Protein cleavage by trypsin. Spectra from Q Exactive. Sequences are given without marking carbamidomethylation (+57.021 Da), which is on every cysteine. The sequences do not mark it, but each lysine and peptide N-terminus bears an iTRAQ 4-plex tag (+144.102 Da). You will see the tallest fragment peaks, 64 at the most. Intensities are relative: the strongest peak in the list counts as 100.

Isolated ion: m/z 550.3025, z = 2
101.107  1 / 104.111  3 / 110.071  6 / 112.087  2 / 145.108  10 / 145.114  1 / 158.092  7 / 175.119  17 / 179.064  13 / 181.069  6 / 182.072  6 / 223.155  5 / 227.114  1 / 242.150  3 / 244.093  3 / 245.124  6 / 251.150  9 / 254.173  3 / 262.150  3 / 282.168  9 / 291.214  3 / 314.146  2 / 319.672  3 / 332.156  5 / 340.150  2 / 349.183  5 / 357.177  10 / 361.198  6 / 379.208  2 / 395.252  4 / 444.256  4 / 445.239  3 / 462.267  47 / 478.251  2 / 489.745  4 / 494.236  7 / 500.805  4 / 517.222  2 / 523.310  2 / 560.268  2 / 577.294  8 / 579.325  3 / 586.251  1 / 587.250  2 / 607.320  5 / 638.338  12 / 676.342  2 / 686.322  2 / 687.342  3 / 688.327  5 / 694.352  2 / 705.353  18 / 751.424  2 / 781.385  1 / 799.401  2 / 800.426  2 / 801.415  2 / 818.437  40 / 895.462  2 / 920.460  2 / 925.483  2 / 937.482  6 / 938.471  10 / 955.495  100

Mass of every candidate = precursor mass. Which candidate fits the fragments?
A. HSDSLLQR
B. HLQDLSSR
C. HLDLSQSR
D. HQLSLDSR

B
The b and y ion matches total 4 for A, 14 for B, 7 for C and 7 for D.

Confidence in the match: firm, 99%
Assigned peaks:
m/z 110.071: immonium H
m/z 112.087: immonium R-NH3
m/z 145.108: cleaved tag
m/z 158.092: y1-NH3
m/z 175.119: y1
m/z 242.150: int. LQ
m/z 244.093: int. QD
m/z 245.124: y2-NH3
m/z 254.173: a1
m/z 262.150: y2
m/z 282.168: b1
m/z 319.672: b4 2+
m/z 332.156: y3-NH3
m/z 349.183: y3
m/z 357.177: int. LQD
m/z 395.252: b2
m/z 444.256: y4-H2O
m/z 445.239: y4-NH3
m/z 462.267: y4
m/z 523.310: b3
m/z 560.268: y5-NH3
m/z 577.294: y5
m/z 638.338: b4
m/z 687.342: y6-H2O
m/z 688.327: y6-NH3
m/z 705.353: y6
m/z 751.424: b5
m/z 800.426: y7-H2O
m/z 801.415: y7-NH3
m/z 818.437: y7
m/z 925.483: b7